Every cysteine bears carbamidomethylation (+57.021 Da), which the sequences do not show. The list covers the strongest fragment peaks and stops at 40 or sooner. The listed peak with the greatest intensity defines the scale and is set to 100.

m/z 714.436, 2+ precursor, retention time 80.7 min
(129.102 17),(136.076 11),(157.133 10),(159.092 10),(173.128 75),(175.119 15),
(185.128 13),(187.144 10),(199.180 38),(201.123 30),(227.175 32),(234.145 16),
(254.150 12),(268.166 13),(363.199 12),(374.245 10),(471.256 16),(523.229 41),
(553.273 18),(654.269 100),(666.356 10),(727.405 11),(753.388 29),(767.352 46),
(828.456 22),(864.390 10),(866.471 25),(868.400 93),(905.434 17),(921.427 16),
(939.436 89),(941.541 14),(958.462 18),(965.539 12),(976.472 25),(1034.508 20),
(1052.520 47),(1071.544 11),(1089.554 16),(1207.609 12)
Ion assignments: 175.12 = y1 | 727.41 = y7 | 828.46 = y8 | 941.54 = y9 | 227.18 = b2 | 374.25 = b3 | 199.18 = a2
Leading candidate: LLFLLTALEPAAR, 90%
Calculated mass: 1426.8548 Da | Share of listed intensity explained: 14% | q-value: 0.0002 | Taxon: Drosophila melanogaster | Order not fixed by the main ion series: A7-A12
Likely also present: TVGNVFATDAILATIMCSTR, charge 3, m/z 714.36; its peaks: 201.12 = b2 | 363.20 = y3 | 471.26 = b5 | 523.23 = y4 | 654.27 = y5 | 767.35 = y6 | 868.40 = y7 | 905.43 = b9 | 939.44 = y8 | 976.47 = b10 | 1052.52 = y9 | 1089.55 = b11

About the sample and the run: organism=Drosophila melanogaster. Sample details: material: ovary; genotype: transgenic Zucchini-TurboID; treatment: bait: Zucchini-TurboID; extract: streptavidin-enriched biotinylated peptides. For digestion, trypsin was used. Instrument: Orbitrap Eclipse (fragmentation by HCD).